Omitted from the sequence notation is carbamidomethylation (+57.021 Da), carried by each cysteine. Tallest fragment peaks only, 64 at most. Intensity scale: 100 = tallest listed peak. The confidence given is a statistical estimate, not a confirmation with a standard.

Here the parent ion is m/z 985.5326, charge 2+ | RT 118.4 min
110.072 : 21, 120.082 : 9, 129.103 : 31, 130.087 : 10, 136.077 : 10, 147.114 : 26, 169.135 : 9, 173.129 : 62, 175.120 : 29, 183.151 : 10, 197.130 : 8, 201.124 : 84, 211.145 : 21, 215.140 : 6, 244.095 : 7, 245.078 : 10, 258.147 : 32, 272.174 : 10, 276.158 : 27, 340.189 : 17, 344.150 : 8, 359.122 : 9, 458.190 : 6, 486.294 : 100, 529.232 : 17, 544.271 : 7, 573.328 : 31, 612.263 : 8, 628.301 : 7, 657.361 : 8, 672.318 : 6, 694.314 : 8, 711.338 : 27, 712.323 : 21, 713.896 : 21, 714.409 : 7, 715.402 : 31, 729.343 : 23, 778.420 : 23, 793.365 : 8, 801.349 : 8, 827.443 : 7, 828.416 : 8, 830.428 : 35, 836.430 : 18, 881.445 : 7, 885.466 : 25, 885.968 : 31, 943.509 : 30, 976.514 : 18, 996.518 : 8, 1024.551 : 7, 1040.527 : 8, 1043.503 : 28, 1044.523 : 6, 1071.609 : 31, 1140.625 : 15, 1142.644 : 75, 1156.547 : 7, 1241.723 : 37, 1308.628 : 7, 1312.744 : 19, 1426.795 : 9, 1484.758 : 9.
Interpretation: TVVDENAVAKIDAASPLEK
Confidence in the match: secure
Runners-up: none
Theoretical neutral mass: 1969.0368 Da; Precursor mass error: +7.0 ppm; Intensity explained: 78%; Order not shown by the fragments: T1-V2, V3-D4, P16-L17
Matched peaks: 147.11 = y1 +K, 276.16 = y2 +E, 486.29 = y4 +PL, 573.33 = y5 +S, 715.40 = y7 +AA, 830.43 = y8 +D, 943.51 = y9 +I, 1071.61 = y10 +K, 1142.64 = y11 +A, 1241.72 = y12 +V, 1312.74 = y13 +A, 1426.80 = y14 +N, 713.90 = y14^2, 778.42 = y15^2 +E, 885.47 = y17^2 +VD, 201.12 = b2 +TV, 544.27 = b5 +VDE, 729.34 = b7 +NA, 828.42 = b8 +V, 1140.63 = b11 +AKI, 1484.76 = b15, 129.10 = y1-H2O, 130.09 = y1-NH3, 258.15 = y2-H2O, 711.34 = b7-H2O, 712.32 = b7-NH3, 881.45 = b9-H2O, 173.13 = a2, 976.51 = parent-H2O^2, 183.15 = int. PL-CO, 211.15 = int. PL, 244.10 = int. EN, 245.08 = int. DE, 340.19 = int. PLE, 359.12 = int. DEN, 458.19 = int. VDEN, 885.97 = y17^2 isotope

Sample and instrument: Sample from Homo sapiens. Experimental condition: method: Q Exactive, LC-MS/MS. Note that fragmentation was by HCD.